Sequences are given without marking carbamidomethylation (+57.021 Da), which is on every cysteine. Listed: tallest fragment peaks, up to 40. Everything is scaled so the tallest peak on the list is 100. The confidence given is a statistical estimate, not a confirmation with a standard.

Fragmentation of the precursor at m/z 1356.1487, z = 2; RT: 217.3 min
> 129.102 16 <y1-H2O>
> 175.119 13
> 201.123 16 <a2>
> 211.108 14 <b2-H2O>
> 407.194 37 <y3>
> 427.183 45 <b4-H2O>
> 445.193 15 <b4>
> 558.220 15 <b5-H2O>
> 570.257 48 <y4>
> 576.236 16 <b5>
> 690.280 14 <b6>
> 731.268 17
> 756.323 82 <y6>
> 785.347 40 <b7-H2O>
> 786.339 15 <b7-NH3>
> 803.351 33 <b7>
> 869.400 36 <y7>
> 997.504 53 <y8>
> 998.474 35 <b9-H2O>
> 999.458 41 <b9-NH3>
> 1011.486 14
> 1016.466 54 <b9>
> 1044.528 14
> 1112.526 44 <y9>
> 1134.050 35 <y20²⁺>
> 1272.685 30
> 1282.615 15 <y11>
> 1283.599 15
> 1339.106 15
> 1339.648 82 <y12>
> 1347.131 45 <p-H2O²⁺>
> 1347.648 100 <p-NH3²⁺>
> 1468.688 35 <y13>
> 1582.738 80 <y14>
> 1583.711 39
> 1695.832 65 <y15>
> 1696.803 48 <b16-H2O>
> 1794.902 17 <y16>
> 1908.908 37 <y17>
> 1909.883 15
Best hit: EVTDMNLNVINEGGIDKLGEYMEK 99%
Mods: none | Calculated mass: 2710.2830 Da | Explained intensity: 88% | Backbone bonds with an ion: 16 of 23 | Source protein: Protein Niban 2 (NIBAN2, Q96TA1) | Precursor neutral mass: 2710.283 Da

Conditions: The sample is from Homo sapiens. Sample conditions: material: cell line; strain: OVCA433. Protease: trypsin. Tandem mass spectra were obtained by HCD.